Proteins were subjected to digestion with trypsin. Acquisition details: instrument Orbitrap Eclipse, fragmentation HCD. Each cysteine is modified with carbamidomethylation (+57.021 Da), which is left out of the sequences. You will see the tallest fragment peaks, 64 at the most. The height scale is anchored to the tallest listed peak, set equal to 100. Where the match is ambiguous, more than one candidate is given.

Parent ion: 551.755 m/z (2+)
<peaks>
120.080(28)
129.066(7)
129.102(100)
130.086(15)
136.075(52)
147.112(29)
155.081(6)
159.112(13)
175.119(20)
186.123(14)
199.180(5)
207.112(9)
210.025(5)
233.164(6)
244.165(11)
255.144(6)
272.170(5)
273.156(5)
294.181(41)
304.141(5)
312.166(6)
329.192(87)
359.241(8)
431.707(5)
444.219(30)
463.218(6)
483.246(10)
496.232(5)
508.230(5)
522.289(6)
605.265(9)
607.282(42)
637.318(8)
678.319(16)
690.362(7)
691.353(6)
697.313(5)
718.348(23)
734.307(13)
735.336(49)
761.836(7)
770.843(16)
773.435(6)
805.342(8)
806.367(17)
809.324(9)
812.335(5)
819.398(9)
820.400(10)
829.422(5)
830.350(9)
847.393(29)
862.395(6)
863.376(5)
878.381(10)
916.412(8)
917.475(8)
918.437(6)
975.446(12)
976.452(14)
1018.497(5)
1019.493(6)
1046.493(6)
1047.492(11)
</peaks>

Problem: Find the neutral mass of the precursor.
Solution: Using (m/z − 1.00728) × 2, the mass is 1101.495 Da.

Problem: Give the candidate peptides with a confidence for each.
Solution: SSQYDLDFK
Assignment confidence: confident, 99%

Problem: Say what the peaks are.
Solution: 147.11 = y_1, 294.18 = y_2, 522.29 = y_4, 637.32 = y_5, 809.32 = b_7, 129.10 = y_1-H2O, 130.09 = y_1-NH3, 120.08 = F immonium, 136.08 = Y immonium
Likely co-fragmented peptide: IFRDGEEAGAYDGPR/3 at m/z 551.59, with 175.12 = y_1, 272.17 = y_2, 329.19 = y_3, 444.22 = y_4, 607.28 = y_5, 678.32 = y_6, 718.35 = b_6, 735.34 = y_7, 847.39 = b_7, 975.45 = b_9, 1046.49 = b_10